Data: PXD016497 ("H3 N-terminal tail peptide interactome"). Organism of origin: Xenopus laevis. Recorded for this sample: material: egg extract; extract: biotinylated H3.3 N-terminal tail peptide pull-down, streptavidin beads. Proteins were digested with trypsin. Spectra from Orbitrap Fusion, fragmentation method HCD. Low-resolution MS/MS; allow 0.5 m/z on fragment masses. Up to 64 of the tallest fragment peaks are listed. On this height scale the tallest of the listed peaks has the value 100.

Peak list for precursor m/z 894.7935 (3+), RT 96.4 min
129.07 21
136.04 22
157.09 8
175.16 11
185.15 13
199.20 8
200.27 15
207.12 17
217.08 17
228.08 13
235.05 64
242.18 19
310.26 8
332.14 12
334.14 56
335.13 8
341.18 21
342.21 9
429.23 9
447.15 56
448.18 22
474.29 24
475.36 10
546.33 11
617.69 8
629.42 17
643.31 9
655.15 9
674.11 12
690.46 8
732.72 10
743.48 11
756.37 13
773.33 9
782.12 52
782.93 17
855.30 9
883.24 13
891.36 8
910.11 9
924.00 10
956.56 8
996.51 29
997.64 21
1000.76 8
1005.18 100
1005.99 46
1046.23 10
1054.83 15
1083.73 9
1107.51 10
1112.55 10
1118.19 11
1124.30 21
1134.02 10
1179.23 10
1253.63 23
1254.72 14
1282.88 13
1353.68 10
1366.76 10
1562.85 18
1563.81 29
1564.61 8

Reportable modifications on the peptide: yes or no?
No reportable modification.

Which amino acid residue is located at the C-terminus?
R (arginine).

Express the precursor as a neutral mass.
Using (m/z − 1.00728) × 3, the mass is 2681.359 Da.

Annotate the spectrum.
Y immonium: 136.04
y1-H2O: 157.09
y1: 175.16
a2: 207.12
b2-H2O: 217.08
b2: 235.05
b3: 334.14
b4-H2O: 429.23
b4: 447.15
b4 isotope: 448.18
y4: 474.29
y4 isotope: 475.36
a7: 743.48
y13++: 782.12
y15++: 883.24
y16++: 956.56
y8: 996.51
y8 isotope: 997.64
y17++: 1005.18
y18++: 1054.83
y9-NH3: 1107.51
b20++: 1134.02
y10: 1253.63
y13: 1562.85

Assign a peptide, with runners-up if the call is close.
- AYVLQVPFSDPLVEQMYLDGNKR | 99%

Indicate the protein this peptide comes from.
Uncharacterized protein zpy1.L isoform X1 (zpy1.L, A0A8J0USK1), residues 443 to 465 (shared; other genes: 2).